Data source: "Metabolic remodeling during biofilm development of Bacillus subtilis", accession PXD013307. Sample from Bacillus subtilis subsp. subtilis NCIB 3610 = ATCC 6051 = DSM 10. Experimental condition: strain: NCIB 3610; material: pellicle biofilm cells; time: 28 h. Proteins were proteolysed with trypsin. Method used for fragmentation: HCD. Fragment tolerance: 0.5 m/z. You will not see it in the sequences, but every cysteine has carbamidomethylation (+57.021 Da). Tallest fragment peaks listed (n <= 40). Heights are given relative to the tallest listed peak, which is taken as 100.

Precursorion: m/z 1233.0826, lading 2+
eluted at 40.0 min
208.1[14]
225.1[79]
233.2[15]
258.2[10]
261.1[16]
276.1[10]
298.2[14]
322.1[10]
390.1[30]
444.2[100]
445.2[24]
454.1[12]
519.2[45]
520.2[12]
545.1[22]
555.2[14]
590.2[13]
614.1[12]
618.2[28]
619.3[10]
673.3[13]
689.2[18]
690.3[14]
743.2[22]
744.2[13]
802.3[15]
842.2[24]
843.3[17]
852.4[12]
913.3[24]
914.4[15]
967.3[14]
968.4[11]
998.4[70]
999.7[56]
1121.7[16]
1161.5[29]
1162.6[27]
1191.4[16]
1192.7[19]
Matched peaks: 225.1 b2 | 258.2 y2-H2O | 276.1 y2 | 322.1 b3 | 444.2 y4 | 445.2 y4 M+1 | 545.1 y5 | 614.1 b5 | 673.3 y6 | 743.2 b6 | 744.2 b6 M+1 | 802.3 y7 | 842.2 b7 | 843.3 b7 M+1 | 913.3 b8 | 914.4 b8 M+1 | 998.4 y9 | 1161.5 y10 | 1162.6 y10 M+1 | 1191.4 b10
Proposed peptide: SHPYEEVAYDIYPVEQTPAEK (near certain, 99%)
Modifications: none | Monoisotopic mass: 2464.1434 Da | Mass error: +2.9 ppm | Explained intensity: 59% | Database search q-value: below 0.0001 | Protein: GTP cyclohydrolase 1 type 2 homolog (yqfO, P54472) | Position in protein: 223-243 | Species: Bacillus subtilis | Measured neutral mass: 2464.151 Da | Order taken from the database: S1-H2, Y4-E5, Y9-D10, P13-V14, P18-A19, E20-K21